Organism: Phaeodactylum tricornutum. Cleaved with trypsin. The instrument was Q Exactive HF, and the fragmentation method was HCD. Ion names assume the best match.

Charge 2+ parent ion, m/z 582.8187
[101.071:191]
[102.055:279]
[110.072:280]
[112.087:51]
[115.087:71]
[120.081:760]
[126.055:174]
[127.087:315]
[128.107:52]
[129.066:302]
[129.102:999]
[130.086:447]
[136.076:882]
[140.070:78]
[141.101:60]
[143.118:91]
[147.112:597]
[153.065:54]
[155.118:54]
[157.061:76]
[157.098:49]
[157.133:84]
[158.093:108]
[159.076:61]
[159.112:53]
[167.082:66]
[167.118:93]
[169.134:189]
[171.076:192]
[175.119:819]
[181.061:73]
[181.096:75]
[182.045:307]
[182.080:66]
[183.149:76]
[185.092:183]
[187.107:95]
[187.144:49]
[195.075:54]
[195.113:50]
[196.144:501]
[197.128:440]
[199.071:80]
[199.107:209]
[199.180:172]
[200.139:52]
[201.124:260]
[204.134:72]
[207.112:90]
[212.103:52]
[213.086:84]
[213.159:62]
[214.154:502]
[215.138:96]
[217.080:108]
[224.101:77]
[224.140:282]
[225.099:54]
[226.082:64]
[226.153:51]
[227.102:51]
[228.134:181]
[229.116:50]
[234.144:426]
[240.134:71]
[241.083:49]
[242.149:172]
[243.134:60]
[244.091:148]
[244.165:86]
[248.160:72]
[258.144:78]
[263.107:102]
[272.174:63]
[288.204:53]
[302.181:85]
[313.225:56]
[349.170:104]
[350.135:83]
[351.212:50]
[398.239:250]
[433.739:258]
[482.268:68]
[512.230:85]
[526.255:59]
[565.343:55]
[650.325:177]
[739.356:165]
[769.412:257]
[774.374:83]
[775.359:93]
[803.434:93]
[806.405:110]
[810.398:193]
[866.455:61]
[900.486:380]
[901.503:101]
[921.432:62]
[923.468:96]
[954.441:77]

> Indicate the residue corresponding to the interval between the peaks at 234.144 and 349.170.
The separation is 115.026, consistent with aspartate (D) at residue mass 115.027.

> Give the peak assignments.
  129.102 y1-H2O
  136.076 Imm-Y
  147.112 y1
  214.154 a2
  130.086 y1-NH3
  234.144 y2
  224.140 b2-H2O
  810.398 y8
  101.071 a1
  228.134 int AGV
  242.149 b2
  739.356 y7
  349.170 y3
  923.468 y9
  512.230 y4
  350.135 int AYD

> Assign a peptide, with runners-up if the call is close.
QIIAGVAYDSK
Match confidence: 99%
Other candidates: none